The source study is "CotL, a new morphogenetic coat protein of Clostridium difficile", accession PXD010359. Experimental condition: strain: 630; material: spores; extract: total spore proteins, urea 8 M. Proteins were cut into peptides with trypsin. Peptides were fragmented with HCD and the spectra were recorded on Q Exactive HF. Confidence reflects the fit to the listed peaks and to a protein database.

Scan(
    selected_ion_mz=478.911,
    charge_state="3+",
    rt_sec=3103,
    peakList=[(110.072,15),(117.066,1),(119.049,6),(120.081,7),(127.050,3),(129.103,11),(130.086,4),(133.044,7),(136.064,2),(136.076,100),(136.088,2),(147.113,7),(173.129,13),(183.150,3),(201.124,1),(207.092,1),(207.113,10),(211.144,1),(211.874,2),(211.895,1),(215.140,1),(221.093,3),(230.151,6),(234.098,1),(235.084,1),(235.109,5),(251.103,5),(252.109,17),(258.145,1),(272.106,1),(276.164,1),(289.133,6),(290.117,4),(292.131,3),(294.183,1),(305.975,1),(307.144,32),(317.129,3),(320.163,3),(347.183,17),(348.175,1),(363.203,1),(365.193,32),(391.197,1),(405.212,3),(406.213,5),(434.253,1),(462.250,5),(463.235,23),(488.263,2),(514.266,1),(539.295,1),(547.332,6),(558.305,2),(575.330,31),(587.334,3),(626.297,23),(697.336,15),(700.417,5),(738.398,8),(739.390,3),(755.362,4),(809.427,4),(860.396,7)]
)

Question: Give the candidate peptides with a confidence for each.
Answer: HNLPIYAYGVC(+57.02)K
Assignment confidence: almost certain

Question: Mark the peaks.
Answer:
110.07	H immonium
129.10	y1-H2O
130.09	y1-NH3
133.04	C(cam) immonium
136.08	Y immonium
147.11	y1
183.15	internal-LP-CO
207.11	internal-YA-CO
211.14	internal-LP
221.09	internal-YG
234.10	b2-H2O
235.08	b2-NH3
235.11	internal-YA
252.11	b2
289.13	y2-H2O
290.12	y2-NH3
292.13	internal-AYG
307.14	y2
317.13	internal-GVC(+57.02)
320.16	internal-YGV
347.18	b3-H2O
365.19	b3
391.20	internal-AYGV
406.21	y3
434.25	a4
462.25	b4
463.24	y4
547.33	a5
558.31	b5-NH3
575.33	b5
626.30	y5
697.34	y6
738.40	b6
809.43	b7
860.40	y7

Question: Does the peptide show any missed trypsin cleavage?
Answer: Count: 0.